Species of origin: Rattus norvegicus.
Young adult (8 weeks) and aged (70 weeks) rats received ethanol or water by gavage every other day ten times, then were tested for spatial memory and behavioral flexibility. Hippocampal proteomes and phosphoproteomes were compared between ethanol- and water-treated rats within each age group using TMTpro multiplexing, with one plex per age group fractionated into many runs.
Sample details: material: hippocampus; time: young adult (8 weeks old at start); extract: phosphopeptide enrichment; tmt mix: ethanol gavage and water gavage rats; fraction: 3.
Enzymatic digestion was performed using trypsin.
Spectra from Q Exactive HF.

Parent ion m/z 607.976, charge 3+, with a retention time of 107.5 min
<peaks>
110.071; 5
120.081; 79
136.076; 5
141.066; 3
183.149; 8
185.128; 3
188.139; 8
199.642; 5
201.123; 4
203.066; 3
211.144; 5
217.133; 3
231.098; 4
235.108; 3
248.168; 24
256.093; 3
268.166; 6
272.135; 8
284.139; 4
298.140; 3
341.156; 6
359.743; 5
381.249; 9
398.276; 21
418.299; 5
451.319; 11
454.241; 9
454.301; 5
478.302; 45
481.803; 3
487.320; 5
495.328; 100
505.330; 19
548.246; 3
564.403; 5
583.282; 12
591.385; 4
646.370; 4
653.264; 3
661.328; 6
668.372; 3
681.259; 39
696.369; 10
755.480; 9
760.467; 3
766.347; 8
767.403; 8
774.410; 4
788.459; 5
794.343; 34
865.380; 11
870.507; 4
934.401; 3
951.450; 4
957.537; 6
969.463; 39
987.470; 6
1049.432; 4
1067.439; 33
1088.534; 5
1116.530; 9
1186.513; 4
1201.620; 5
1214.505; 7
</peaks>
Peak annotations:
ion	m/z
y1	451.319
y5	870.507
y6	957.537
b4	794.343
b5	865.380
b4-H3PO4	696.369
b5-H3PO4	767.403
b6-H2O	934.401
imm(H)	110.071
imm(F)	120.081
Proposed sequence: (+304.21)-NHAS(+79.97)ASSAFNK(+304.21)
Confidence in the match: fairly confident
Intensity explained: 23%; Cleavages seen: 4 of 10; Protein match: DNA 5'-3' helicase (Brip1, A0A0G2K475); Protein positions: 1027-1037; Measured neutral mass: 1820.906 Da; Order not fixed by the main ion series: N1-S4, S7-N10